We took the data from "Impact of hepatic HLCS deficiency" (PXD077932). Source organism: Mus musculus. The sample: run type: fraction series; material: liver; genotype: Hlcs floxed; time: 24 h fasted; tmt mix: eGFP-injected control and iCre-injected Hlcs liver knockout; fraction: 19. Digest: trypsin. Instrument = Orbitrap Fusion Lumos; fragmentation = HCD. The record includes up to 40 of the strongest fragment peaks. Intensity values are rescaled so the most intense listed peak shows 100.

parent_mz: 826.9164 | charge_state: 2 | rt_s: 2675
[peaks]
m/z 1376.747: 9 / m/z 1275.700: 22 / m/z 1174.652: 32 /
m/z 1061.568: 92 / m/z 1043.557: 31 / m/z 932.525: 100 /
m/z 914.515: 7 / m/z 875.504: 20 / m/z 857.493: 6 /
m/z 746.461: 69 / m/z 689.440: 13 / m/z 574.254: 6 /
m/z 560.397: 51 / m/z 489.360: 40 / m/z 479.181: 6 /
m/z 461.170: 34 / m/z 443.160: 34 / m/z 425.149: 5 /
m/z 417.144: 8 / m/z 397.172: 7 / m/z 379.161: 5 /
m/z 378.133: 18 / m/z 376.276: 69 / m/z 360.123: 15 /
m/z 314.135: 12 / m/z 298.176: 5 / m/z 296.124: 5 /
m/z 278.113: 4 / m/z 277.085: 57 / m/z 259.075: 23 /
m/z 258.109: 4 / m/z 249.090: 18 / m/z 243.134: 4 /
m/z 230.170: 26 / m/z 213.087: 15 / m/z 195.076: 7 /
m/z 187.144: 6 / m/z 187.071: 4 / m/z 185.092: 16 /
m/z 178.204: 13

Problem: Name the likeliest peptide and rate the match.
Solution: M[Oxidation]ETTIEGEGEALK[TMT6plex], probability 99%

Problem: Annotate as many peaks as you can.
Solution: 376.276 -> y_1, 489.360 -> y_2, 560.397 -> y_3, 689.440 -> y_4, 746.461 -> y_5, 875.504 -> y_6, 932.525 -> y_7, 1061.568 -> y_8, 1174.652 -> y_9, 1275.700 -> y_10, 1376.747 -> y_11, 277.085 -> b_2, 378.133 -> b_3, 479.181 -> b_4, 857.493 -> y_6-H2O, 914.515 -> y_7-H2O, 1043.557 -> y_8-H2O, 213.087 -> b_2-CH4SO, 259.075 -> b_2-H2O, 314.135 -> b_3-CH4SO, 360.123 -> b_3-H2O, 461.170 -> b_4-H2O, 574.254 -> b_5-H2O, 249.090 -> a_2, 187.071 -> internal-EG, 243.134 -> internal-IE, 258.109 -> internal-GEA, 230.170 -> intact tag

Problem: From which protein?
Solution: Cordon-bleu protein-like 1 (Cobll1, Q3UMF0), residues 622 to 634.

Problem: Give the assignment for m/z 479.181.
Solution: The peak at m/z 479.181 belongs to b_4, i.e. the first 4 residues (METT), charge 1+.

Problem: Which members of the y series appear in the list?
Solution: y1, y2, y3, y4, y5, y6, y7, y8, y9, y10 and y11.